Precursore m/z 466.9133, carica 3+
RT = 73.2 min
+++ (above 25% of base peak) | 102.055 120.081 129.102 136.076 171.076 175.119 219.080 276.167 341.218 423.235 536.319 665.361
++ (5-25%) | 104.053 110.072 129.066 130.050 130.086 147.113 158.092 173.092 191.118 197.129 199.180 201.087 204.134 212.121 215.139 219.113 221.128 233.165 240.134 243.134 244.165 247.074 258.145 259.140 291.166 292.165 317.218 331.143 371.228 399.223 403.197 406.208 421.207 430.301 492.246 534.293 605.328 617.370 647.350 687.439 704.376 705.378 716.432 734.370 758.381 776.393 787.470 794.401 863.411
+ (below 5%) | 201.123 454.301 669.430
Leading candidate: YKEIAEELFTR, confident
Modified residues: none
Chemical formula: C64H99N15O20
Calculated monoisotopic mass: 1397.7191 Da
Share of listed intensity explained: 60%
Backbone bonds with an ion: 9 of 10
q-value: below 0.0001
Organism: Dicentrarchus labrax
Neutral mass: 1397.718 Da
Residues the ladder does not order: Y1-K2
Marked peaks:
y3	423.235
F immonium	120.081
y4	536.319
E immonium	102.055
y1	175.119
y2	276.167
Y immonium	136.076
y5	665.361
y2-NH3	259.140
internal KEI	371.228
internal KE-H2O	240.134
b3	421.207
b5	605.328
y5-H2O	647.350
internal EI-CO	215.139
b7	863.411
b2	292.165
b6	734.370
internal AE	201.087
y6	794.401
y3-NH3	406.208
b4	534.293
y6-H2O	776.393
b3-H2O	403.197
internal KE	258.145
y1-NH3	158.092
internal EI	243.134
y3²⁺	212.121
internal AE-CO	173.092
Probably co-isolated: FAVYLPPK/2 at m/z 467.77, with y1 147.113, b2 219.113, y2 244.165, y3 341.218, y4 454.301, y6 716.432, y7 787.470

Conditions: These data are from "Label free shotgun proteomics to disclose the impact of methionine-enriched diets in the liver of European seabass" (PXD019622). The sample was prepared from Dicentrarchus labrax. Conditions of this sample: material: liver; time: 85 days of feeding. The protease here was trypsin. Run on Q Exactive.